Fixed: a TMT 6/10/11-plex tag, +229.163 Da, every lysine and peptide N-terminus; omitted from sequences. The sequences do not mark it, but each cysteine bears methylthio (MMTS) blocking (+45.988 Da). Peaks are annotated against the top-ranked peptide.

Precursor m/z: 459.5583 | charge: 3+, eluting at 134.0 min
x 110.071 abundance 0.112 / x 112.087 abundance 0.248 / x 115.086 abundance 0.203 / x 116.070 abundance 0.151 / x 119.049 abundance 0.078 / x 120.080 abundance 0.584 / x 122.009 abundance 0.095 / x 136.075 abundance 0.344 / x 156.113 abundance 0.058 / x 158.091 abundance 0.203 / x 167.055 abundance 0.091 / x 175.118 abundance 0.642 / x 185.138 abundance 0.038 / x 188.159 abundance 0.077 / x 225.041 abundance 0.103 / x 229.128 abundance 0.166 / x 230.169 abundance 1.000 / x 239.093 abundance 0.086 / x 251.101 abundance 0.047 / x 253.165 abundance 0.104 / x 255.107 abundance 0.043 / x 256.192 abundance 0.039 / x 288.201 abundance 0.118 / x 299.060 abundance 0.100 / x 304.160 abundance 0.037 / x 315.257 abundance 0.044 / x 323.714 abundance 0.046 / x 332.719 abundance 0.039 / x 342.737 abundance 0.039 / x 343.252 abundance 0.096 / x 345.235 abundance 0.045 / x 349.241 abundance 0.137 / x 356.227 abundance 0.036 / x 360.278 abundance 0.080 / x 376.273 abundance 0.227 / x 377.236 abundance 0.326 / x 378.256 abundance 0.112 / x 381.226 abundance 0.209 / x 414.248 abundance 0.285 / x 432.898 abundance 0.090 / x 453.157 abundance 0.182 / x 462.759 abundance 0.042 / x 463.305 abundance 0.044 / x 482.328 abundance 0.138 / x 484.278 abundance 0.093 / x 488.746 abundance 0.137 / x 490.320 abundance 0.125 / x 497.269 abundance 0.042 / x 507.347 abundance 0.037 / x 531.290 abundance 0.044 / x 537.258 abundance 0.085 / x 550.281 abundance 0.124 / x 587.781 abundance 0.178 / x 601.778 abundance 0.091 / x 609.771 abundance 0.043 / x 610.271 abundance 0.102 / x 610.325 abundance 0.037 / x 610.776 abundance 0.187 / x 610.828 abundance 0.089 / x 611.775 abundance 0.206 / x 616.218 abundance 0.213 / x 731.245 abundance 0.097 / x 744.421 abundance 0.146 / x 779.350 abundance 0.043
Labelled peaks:
y1: 175.118
y2: 304.160
y3: 453.157
y4: 616.218
y5: 731.245
b1: 377.236
b2: 490.320
b3++: 323.714
b4++: 381.226
b5++: 462.759
b6++: 537.258
b7++: 601.778
y1-NH3: 158.091
b4-NH3: 744.421
a1: 349.241
R-NH3 immonium: 112.087
F immonium: 120.080
Y immonium: 136.075
whole tag: 230.169
What it could be:
* FLRDYCER: 99%
Modifications: only the fixed ones | Monoisotopic mass: 1375.6580 Da | Precursor error: -3.6 ppm | Backbone bonds with an ion: 7 of 7 | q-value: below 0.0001

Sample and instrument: The study covers Mus musculus and Rattus norvegicus. The peptides result from digestion with trypsin. For these measurements the instrument was Q Exactive HF.